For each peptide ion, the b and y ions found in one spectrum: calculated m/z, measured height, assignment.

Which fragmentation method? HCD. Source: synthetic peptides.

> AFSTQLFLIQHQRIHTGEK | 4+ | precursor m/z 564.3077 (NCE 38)
147.113 80 y1
219.113 36 b2
276.155 14 y2
333.177 34 y3
434.225 51 y4
487.276 28 y12^3
553.297 44 y9^2
571.283 27 y5
617.326 44 y10^2
673.868 66 y11^2
684.367 14 y6
730.410 65 y12^2
803.944 100 y13^2
840.469 19 y7
842.470 11 b14^2
860.486 54 y14^2
924.516 25 y15^2
968.527 19 y8
1018.555 13 y17^2
1105.586 28 y9
1233.645 25 y10

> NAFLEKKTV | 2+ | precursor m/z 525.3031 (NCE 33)
118.086 10 y1
186.087 100 b2
219.134 35 y2
302.687 1 y5^2
333.156 89 b3
347.229 38 y3
359.229 13 y6^2
416.240 2 b7^2
432.763 60 y7^2
446.240 8 b4
466.764 12 b8^2
468.282 33 y8^2
475.324 45 y4
575.282 6 b5
604.366 43 y5
717.451 58 y6
831.472 9 b7
864.519 44 y7
932.520 2 b8
935.556 4 y8

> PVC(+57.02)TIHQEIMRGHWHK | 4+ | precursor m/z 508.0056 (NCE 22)
147.113 13 y1
197.128 18 b2
354.679 15 b6^2
357.159 5 b3
418.708 8 b7^2
441.224 4 y10^3
470.251 4 y3
476.240 9 y7^2
486.911 7 y11^3
532.782 5 y8^2
558.288 8 y13^3
597.303 9 y9^2
611.631 100 y14^3
628.303 22 b15^3
644.654 26 y15^3
661.333 22 y10^2
708.350 12 b6

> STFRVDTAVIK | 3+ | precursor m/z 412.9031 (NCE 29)
147.113 30 y1
180.136 1 y3^2
189.087 16 b2
215.655 1 y4^2
246.632 1 b4^2
260.197 24 y2
266.179 1 y5^2
296.166 1 b5^2
353.680 1 b6^2
359.265 7 y3
404.203 1 b7^2
430.302 6 y4
451.277 6 y8^2
492.257 3 b4
524.811 100 y9^2
531.350 8 y5
575.335 32 y10^2
591.325 1 b5
646.377 3 y6
706.352 4 b6
745.445 2 y7
807.400 2 b7
878.437 3 b8
977.505 1 b9

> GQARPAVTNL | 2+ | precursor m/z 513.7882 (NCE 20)
132.102 9 y1
186.087 12 b2
246.145 48 y2
257.124 3 b3
340.696 12 b7^2
347.193 46 y3
391.219 15 b8^2
413.226 19 b4
446.261 4 y4
448.241 50 b9^2
510.278 1 b5
581.315 9 b6
614.351 13 y6
680.384 100 b7
770.452 4 y7
781.432 64 b8
841.489 12 y8
895.474 24 b9

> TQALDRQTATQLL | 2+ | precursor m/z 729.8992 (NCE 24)
132.102 6 y1
230.114 52 b2
245.186 34 y2
301.151 22 b3
373.245 14 y3
414.235 8 b4
457.738 3 b8^2
474.292 11 y4
493.257 16 b9^2
529.262 3 b5
543.781 17 b10^2
545.329 3 y5
607.810 100 b11^2
646.377 2 y6
664.352 76 b12^2
685.363 5 b6
813.421 11 b7
914.469 21 b8
930.537 4 y8
985.506 50 b9
1045.564 12 y9
1086.554 37 b10
1158.648 8 y10
1214.612 45 b11
1229.685 25 y11
1327.696 2 b12

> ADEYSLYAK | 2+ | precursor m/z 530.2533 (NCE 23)
147.113 10 y1
187.071 92 b2
218.150 22 y2
291.168 1 y5^2
316.114 51 b3
372.700 1 y6^2
381.213 32 y3
437.221 11 y7^2
479.177 11 b4
494.297 18 y4
494.735 13 y8^2
566.209 3 b5
581.329 97 y5
679.293 3 b6
744.393 100 y6
842.357 2 b7
873.435 95 y7
913.394 2 b8
988.462 24 y8